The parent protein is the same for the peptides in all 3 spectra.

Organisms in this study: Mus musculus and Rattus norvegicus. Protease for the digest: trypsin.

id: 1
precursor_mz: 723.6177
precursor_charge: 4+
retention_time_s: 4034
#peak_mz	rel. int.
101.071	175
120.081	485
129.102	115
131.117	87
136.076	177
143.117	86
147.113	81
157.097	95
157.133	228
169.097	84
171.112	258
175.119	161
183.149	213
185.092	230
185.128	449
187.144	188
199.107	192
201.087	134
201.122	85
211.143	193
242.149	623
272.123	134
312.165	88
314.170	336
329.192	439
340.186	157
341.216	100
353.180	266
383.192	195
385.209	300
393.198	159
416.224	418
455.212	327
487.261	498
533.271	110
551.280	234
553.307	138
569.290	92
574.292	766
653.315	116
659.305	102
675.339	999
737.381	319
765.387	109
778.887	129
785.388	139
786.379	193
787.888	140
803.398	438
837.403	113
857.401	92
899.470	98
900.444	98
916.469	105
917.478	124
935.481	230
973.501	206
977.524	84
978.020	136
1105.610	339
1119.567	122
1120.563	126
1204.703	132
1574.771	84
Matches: {"LAEAPSPAPTPSPTPLEDFGLQTSASPGR": 0.99}
Peak labels: {"y(1)": 175.119, "y(3)": 329.192, "y(4)": 416.224, "y(5)": 487.261, "y(6)": 574.292, "y(7)": 675.339, "y(8)": 803.398, "y(10)": 973.501, "y(11)": 1120.563, "y(15)": 1574.771, "y(15)²⁺": 787.888, "b(2)": 185.128, "b(3)": 314.170, "b(4)": 385.209, "b(6)": 569.290, "b(8)": 737.381, "b(10)": 935.481, "b(12)": 1119.567, "y(3)-NH3": 312.165, "y(8)-H2O": 785.388, "y(8)-NH3": 786.379, "y(8)-H2O²⁺": 393.198, "y(15)-H2O²⁺": 778.887, "b(6)-H2O": 551.280, "b(10)-H2O": 917.478, "a(2)": 157.133, "internal-GL-CO": 143.117, "internal-PS-CO": 157.097, "internal-AP": 169.097, "internal-GL": 171.112, "internal-PL-CO": 183.149, "internal-PS": 185.092, "internal-PT": 199.107, "internal-AE": 201.087, "internal-PL": 211.143, "internal-LQ": 242.149, "internal-AEA": 272.123, "internal-PLE": 340.186, "internal-APSP": 353.180, "internal-PTPS": 383.192, "internal-PLED": 455.212, "internal-PTPLED": 653.315, "internal-PLEDFG": 659.305, "Imm-Q": 101.071, "Imm-F": 120.081}

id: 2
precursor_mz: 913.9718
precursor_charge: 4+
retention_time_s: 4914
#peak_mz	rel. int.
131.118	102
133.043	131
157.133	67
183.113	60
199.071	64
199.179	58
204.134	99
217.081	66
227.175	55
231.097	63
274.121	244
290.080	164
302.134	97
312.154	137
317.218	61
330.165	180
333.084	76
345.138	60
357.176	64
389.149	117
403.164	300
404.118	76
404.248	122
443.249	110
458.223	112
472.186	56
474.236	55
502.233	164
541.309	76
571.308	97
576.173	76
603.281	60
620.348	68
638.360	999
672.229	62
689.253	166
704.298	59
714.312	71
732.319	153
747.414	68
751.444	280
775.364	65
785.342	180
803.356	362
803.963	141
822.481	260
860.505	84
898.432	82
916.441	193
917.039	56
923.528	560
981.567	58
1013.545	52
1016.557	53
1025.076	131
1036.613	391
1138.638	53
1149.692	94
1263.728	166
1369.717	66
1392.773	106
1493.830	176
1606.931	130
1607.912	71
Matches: {"LC[Carbamidomethyl]EVTEAIGDC[Carbamidomethyl]ENLSELILTENLLTALPHSLGK": 0.90}
Peak labels: {"y(2)": 204.134, "y(3)": 317.218, "y(4)": 404.248, "y(5)": 541.309, "y(6)": 638.360, "y(7)": 751.444, "y(8)": 822.481, "y(9)": 923.528, "y(10)": 1036.613, "y(11)": 1149.692, "y(12)": 1263.728, "y(13)": 1392.773, "y(14)": 1493.830, "y(14)²⁺": 747.414, "y(15)": 1606.931, "y(15)²⁺": 803.963, "y(16)²⁺": 860.505, "y(17)²⁺": 917.039, "y(18)²⁺": 981.567, "y(19)²⁺": 1025.076, "y(21)²⁺": 1138.638, "b(2)": 274.121, "b(3)": 403.164, "b(4)": 502.233, "b(5)": 603.281, "b(6)": 732.319, "b(7)": 803.356, "b(8)": 916.441, "y(6)-H2O": 620.348, "y(19)-NH3²⁺": 1016.557, "b(6)-H2O": 714.312, "b(7)-H2O": 785.342, "b(8)-H2O": 898.432, "a(4)": 474.236, "a(7)": 775.364, "internal-SE-H2O": 199.071, "internal-LI-CO": 199.179, "internal-SE": 217.081, "internal-LI": 227.175, "internal-TE": 231.097, "internal-C[Carbamidomethyl]E": 290.080, "internal-TEA": 302.134, "internal-EVT-H2O": 312.154, "internal-EVT": 330.165, "internal-GDC[Carbamidomethyl]": 333.084, "internal-TEN": 345.138, "internal-ENL": 357.176, "internal-C[Carbamidomethyl]EV": 389.149, "internal-C[Carbamidomethyl]EN": 404.118, "internal-LSEL": 443.249, "internal-LTEN": 458.223, "Imm-C(cam)": 133.043, "y(15) isotope": 1607.912}

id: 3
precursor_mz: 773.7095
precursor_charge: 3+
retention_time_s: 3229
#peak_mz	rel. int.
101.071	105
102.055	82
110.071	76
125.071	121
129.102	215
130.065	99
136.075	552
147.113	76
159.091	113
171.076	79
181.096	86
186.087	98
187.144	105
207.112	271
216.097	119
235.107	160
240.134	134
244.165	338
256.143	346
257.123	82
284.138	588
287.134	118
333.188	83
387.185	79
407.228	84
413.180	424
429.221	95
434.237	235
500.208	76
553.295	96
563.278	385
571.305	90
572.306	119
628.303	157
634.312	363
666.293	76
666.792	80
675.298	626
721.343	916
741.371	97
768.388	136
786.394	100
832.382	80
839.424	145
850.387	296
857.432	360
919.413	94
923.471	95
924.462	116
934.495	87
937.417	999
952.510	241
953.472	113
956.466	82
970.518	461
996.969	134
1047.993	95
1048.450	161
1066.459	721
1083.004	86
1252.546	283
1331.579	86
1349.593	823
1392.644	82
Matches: {"EKELASQALPWESESAETTGR": 0.99}
Peak labels: {"y(3)": 333.188, "y(4)": 434.237, "y(5)": 563.278, "y(6)": 634.312, "y(7)": 721.343, "y(8)": 850.387, "y(9)": 937.417, "y(10)": 1066.459, "y(11)": 1252.546, "y(12)": 1349.593, "y(12)²⁺": 675.298, "b(3)": 387.185, "b(5)": 571.305, "b(7)": 786.394, "b(8)": 857.432, "b(8)²⁺": 429.221, "b(9)": 970.518, "y(8)-H2O": 832.382, "y(9)-H2O": 919.413, "y(10)-H2O": 1048.450, "y(12)-H2O": 1331.579, "y(12)-H2O²⁺": 666.293, "y(12)-NH3²⁺": 666.792, "b(2)-H2O": 240.134, "b(5)-H2O": 553.295, "b(7)-H2O": 768.388, "b(8)-H2O": 839.424, "b(9)-H2O": 952.510, "a(1)": 102.055, "internal-SQ": 216.097, "internal-PW-CO": 256.143, "internal-PW": 284.138, "internal-ASQ": 287.134, "internal-PWE": 413.180, "internal-PWES": 500.208, "Imm-Q": 101.071, "Imm-W": 159.091}

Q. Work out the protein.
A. Protein scribble homolog (Scrib, Q80U72, Mus musculus).